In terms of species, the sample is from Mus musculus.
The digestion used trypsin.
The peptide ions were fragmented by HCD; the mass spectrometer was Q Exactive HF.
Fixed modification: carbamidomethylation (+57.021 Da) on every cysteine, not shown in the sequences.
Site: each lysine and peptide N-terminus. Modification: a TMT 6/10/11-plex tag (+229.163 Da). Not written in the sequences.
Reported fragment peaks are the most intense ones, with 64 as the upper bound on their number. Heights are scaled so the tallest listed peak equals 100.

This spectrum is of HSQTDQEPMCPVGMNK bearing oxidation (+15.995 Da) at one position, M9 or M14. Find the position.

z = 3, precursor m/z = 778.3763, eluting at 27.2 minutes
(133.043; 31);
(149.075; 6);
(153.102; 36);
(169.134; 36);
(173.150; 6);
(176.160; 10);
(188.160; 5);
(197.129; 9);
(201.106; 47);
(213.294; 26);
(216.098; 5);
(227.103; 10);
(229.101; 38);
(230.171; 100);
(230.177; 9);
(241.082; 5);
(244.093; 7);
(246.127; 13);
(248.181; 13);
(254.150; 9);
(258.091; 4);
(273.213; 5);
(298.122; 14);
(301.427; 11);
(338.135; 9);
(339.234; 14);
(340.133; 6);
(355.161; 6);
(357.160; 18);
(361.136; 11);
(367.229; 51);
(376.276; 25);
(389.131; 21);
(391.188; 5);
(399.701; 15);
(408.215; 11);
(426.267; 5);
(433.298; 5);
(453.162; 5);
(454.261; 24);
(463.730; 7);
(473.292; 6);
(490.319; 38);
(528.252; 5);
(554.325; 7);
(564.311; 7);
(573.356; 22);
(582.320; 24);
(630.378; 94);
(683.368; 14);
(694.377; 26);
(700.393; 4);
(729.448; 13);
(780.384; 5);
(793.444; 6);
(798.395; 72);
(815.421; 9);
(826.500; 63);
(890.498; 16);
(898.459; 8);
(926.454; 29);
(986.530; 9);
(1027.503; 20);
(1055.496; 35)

Take y4 at 694.377, y5 at 793.444 and y6 at 890.498: this evidence fits M14 and not M9. HSQTDQEPMCPVGM(+15.99)NK, with M14 as the site.

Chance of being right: 99%
Assigned peaks: 133.043 imm. C(cam); 230.171 whole tag; 254.150 internal-PVG; 339.234 a1; 355.161 internal-QEP; 357.160 internal-CPV; 367.229 b1; 376.276 y1; 389.131 internal-PMC; 391.188 b5-NH3++; 399.701 b5++; 426.267 a2; 454.261 b2; 463.730 b6++; 473.292 y2-NH3; 490.319 y2; 528.252 b7++; 554.325 a3; 564.311 b3-H2O; 573.356 y3-CH4SO; 582.320 b3; 630.378 y4-CH4SO; 683.368 b4; 694.377 y4; 729.448 y5-CH4SO; 780.384 b5-H2O; 793.444 y5; 798.395 b5; 826.500 y6-CH4SO; 890.498 y6; 898.459 a6; 926.454 b6; 986.530 y7-CH4SO; 1027.503 a7; 1055.496 b7